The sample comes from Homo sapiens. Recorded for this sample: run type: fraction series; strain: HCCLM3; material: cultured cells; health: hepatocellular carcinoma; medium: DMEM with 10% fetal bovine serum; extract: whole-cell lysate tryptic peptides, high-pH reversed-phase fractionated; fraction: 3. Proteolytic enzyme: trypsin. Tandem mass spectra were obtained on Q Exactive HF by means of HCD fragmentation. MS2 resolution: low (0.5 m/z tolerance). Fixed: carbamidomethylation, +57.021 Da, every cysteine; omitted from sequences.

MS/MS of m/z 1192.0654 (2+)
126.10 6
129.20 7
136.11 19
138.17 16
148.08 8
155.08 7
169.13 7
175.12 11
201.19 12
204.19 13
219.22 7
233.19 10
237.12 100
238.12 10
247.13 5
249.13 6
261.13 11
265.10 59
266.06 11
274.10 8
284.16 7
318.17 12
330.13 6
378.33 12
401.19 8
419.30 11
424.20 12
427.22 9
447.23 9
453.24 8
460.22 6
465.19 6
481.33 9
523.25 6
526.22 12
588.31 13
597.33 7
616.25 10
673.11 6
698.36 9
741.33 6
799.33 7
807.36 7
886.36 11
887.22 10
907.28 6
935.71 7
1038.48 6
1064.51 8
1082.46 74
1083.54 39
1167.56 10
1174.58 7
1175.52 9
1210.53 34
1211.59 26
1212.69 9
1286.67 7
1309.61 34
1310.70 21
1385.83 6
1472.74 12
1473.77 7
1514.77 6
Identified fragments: imm. Y (136.11), y1 (148.08), y2 (219.22), a2 (237.12), b2-H2O (247.13), b2 (265.10), b3 (378.33), y4 (427.22), b4-H2O (447.23), b4 (465.19), y5 (526.22), y6 (597.33), y7 (698.36), y8 (799.33), y9 (886.36), y11-H2O (1064.51), y11 (1082.46), y11 isotope (1083.54), y12 (1210.53), y12 isotope (1211.59), y13 (1309.61), y13 isotope (1310.70), y14 (1472.74), y14 isotope (1473.77)
First choice: TYLSEGPYYVKPVSTTAVEGAE plus a sodium ion in place of a proton (+21.982 Da), site not determined
Match probability: 0.90
Measured neutral mass: 2382.116 Da